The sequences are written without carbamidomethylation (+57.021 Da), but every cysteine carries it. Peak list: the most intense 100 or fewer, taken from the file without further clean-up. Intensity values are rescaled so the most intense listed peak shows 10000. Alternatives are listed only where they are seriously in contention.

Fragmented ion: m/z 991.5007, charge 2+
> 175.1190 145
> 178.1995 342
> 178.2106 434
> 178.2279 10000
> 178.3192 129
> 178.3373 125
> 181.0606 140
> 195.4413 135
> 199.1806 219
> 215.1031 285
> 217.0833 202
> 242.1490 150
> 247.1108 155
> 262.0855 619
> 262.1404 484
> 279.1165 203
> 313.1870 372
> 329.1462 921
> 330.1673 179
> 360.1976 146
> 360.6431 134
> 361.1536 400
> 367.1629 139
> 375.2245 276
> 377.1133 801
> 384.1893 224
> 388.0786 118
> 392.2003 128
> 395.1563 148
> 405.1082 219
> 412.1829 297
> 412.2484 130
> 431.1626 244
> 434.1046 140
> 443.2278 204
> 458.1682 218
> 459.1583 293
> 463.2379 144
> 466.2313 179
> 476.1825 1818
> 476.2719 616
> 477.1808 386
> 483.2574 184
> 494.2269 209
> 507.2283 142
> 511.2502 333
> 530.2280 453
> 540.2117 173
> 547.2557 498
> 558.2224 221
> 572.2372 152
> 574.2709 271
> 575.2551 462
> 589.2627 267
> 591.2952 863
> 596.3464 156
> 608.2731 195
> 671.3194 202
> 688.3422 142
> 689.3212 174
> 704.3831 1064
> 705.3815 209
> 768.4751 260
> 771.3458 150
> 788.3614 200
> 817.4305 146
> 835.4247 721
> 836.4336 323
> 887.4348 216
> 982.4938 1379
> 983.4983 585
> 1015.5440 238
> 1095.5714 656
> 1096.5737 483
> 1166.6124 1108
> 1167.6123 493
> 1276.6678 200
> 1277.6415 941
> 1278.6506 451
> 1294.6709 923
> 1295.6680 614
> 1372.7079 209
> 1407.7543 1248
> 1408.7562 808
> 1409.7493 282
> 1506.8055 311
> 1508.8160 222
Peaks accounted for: y2 (262.1404); y3 (375.2245); y4 (476.2719); y5 (591.2952); y6 (704.3831); y7 (835.4247); y8 (982.4938); y9 (1095.5714); y10 (1166.6124); y11 (1294.6709); y12 (1407.7543); b2 (215.1031); b3 (329.1462); b4 (476.1825); b5 (575.2551); b6 (688.3422); b8 (887.4348); y5-NH3 (574.2709); y11-H2O (1276.6678); y11-NH3 (1277.6415); b4-CH4SO (412.1829); b4-H2O (458.1682); b4-NH3 (459.1583); b5-CH4SO (511.2502); b5-NH3 (558.2224); a5 (547.2557); int(DT) (217.0833); int(IQ) (242.1490); int(M(ox)V) (247.1108); int(NM(ox)) (262.0855); int(FM) (279.1165); int(IQA) (313.1870); int(LDT) (330.1673); int(M(ox)VI) (360.1976); int(NM(ox)V) (361.1536); int(DNM(ox)) (377.1133); int(IFM) (392.2003); int(AIFM) (463.2379); int(FMLD) (507.2283); y6 M+1 (705.3815); y7 M+1 (836.4336); y8 M+1 (983.4983); y9 M+1 (1096.5737); y10 M+1 (1167.6123); y11-NH3 M+1 (1278.6506); y11 M+1 (1295.6680); y12 M+1 (1408.7562); y12 M+2 (1409.7493)
Candidates: {"VDNM(ox)VIQAIFMLDTLDK": "99%"}
Calculated mass: 1980.9900 Da | Precursor error: -1.6 ppm | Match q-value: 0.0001 | Observed mass: 1980.987 Da | Residues whose order the peaks leave open: V1-D2, D16-K17

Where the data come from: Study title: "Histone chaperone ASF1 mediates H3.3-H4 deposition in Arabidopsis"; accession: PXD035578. Taxon: Arabidopsis thaliana. Recorded for this sample: strain: Col-0; method: IP-MS, 140 min gradient, Orbitrap. Proteins were cut into peptides with trypsin. Method used for fragmentation: HCD.